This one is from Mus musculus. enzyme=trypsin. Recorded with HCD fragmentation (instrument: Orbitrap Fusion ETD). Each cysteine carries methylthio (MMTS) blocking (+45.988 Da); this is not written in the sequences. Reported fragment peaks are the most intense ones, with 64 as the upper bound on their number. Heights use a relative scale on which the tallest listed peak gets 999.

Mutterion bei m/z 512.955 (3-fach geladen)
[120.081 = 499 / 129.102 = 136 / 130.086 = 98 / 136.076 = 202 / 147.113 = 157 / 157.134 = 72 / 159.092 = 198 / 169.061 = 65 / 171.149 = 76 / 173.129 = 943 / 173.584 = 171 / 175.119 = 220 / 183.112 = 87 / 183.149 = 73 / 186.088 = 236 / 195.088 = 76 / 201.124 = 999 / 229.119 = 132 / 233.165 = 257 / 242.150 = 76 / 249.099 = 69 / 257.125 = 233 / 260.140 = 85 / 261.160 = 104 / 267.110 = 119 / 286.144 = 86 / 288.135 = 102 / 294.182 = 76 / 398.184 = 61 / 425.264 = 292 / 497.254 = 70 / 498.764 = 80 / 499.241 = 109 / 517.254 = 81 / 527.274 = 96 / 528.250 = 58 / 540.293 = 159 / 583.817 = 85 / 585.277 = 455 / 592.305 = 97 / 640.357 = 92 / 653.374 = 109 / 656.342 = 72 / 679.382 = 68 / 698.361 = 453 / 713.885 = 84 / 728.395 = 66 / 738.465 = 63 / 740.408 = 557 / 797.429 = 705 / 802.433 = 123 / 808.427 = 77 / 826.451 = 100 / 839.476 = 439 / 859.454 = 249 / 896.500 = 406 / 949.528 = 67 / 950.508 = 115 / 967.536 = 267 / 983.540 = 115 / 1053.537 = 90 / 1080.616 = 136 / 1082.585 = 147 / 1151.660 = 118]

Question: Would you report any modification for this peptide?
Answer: The answer is no.

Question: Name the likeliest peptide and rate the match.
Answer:
  SLGQALQVSIDHLR (99%)

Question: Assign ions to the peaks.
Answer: 175.12 [y1]; 425.26 [y3]; 540.29 [y4]; 653.37 [y5]; 740.41 [y6]; 839.48 [y7]; 967.54 [y8]; 1080.62 [y9]; 1151.66 [y10]; 640.36 [y11^2]; 201.12 [b2]; 949.53 [y8-H2O]; 950.51 [y8-NH3]; 183.11 [b2-H2O]; 173.13 [a2]; 257.13 [GQA internal]